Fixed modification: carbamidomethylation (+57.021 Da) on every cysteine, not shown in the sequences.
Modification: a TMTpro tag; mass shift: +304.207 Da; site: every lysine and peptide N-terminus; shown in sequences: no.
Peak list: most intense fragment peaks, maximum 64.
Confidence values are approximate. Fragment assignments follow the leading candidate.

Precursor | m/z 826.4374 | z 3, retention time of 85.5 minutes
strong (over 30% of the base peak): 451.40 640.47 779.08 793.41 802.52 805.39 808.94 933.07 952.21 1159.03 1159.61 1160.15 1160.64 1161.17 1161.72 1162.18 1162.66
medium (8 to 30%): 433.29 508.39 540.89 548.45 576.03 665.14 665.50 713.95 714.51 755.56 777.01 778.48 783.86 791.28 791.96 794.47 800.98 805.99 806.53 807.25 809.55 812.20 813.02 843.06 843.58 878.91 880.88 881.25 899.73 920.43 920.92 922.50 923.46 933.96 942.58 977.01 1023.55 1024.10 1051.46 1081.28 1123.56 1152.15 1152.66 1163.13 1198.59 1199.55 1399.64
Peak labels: y7 at 793.41, b6^2 at 640.47, b8^2 at 778.48, b10^2 at 878.91, b7^2 at 713.95, b5^2 at 576.03, y14^2 at 807.25, b11^2 at 942.58, b9^2 at 843.06, y8 at 922.50, b1 at 433.29, y10 at 1198.59, y9 at 1051.46, y7 isotope at 794.47, b15^2 at 1152.15
Rank 1: QKLTAEFEEAQTSACR - probable
Share of listed intensity explained: 17%; Bond coverage: 10 of 15; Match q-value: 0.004; Residues the ladder does not order: L3-A5, T12-C15

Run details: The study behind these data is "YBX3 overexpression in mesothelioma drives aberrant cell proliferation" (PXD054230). Sample from Homo sapiens. Recorded for this sample: material: cultured cells; extract: OOPS interface (RNA-bound proteins); mixed conditions: mesothelioma patient-derived cell lines 7T, 8T, 13T and healthy primary control cells. For digestion, trypsin was used. MS/MS on Orbitrap Fusion Lumos, fragmentation by CID. The fragment scans are low resolution (about ±0.5 m/z).